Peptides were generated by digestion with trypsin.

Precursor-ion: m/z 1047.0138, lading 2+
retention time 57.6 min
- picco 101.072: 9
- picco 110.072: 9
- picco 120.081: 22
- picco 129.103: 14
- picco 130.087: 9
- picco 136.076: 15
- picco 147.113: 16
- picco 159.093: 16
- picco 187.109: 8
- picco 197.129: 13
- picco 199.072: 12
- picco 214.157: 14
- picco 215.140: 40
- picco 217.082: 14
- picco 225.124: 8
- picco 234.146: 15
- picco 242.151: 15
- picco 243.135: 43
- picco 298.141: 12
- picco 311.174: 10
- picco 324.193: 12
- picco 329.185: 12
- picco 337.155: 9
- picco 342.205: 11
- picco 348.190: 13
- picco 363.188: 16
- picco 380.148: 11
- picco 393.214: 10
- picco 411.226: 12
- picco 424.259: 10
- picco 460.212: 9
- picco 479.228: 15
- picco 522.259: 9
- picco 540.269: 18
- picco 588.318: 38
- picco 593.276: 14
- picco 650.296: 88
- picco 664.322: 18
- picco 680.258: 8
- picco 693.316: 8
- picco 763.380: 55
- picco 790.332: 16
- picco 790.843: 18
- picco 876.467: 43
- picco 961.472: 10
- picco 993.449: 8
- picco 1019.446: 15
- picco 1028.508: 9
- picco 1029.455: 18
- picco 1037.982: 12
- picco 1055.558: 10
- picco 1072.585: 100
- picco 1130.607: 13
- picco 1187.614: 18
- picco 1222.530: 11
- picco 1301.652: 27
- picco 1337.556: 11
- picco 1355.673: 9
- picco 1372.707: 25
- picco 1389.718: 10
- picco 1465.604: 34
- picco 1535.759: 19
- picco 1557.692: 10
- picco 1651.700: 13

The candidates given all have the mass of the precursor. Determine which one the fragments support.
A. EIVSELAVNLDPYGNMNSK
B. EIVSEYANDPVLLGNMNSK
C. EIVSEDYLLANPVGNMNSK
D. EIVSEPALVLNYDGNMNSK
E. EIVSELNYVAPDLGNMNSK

B: EIVSEYANDPVLLGNMNSK. Tally of matched b and y ions: 9 for A, 15 for B, 9 for C, 9 for D and 10 for E.

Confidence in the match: near certain
What each peak is:
147.11 y1 +K
234.15 y2 +S
348.19 y3 +N
479.23 y4 +M
593.28 y5 +N
650.30 y6 +G
763.38 y7 +L
876.47 y8 +L
1072.59 y10 +PV
1187.61 y11 +D
1301.65 y12 +N
1372.71 y13 +A
1535.76 y14 +Y
243.14 b2 +EI
342.21 b3 +V
129.10 y1-H2O
130.09 y1-NH3
1055.56 y10-NH3
1355.67 y13-NH3
225.12 b2-H2O
324.19 b3-H2O
411.23 b4-H2O
540.27 b5-H2O
215.14 a2
187.11 int. VS
197.13 int. PV
199.07 int. SE-H2O
217.08 int. SE
380.15 int. SEY
136.08 imm(Y)
Looks chimeric with: QLSLWGADNDDDVSDVTDK [z=2] - b2 242.15, b3 329.19, y3 363.19, y6 664.32, y9 993.45, y14 1465.60